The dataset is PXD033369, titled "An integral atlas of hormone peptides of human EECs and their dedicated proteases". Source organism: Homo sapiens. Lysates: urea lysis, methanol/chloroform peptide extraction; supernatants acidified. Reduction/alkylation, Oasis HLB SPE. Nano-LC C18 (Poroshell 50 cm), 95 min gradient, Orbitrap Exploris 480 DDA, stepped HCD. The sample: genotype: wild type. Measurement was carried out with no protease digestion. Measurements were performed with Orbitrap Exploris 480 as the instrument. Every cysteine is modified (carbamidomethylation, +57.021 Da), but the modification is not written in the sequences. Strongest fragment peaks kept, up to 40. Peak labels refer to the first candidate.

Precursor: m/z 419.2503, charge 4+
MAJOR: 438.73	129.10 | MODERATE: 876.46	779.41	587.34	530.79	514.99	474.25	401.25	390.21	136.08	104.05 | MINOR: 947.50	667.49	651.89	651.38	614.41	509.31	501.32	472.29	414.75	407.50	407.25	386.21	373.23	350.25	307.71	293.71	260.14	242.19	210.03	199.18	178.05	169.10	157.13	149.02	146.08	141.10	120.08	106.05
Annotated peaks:
106.05,y1
779.41,y6
390.21,y6++
876.46,y7
438.73,y7++
947.50,y8
474.25,y8++
530.79,y9++
587.34,y10++
651.38,y11++
472.29,y12+++
514.99,y13+++
260.14,b2
373.23,b3
501.32,b4
614.41,b5
307.71,b5++
414.75,precursor-H2O++++
141.10,internal AP-CO
169.10,internal AP
242.19,internal KI
104.05,imm(M)
136.08,imm(Y)
Candidate: MKIKIIAPPERKYS (prob. 0.99)
Theoretical neutral mass: 1672.9698 Da; Bonds covered: 9 of 13; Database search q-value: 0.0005; Neutral mass: 1672.972 Da; Order not shown by the fragments: P9-Y13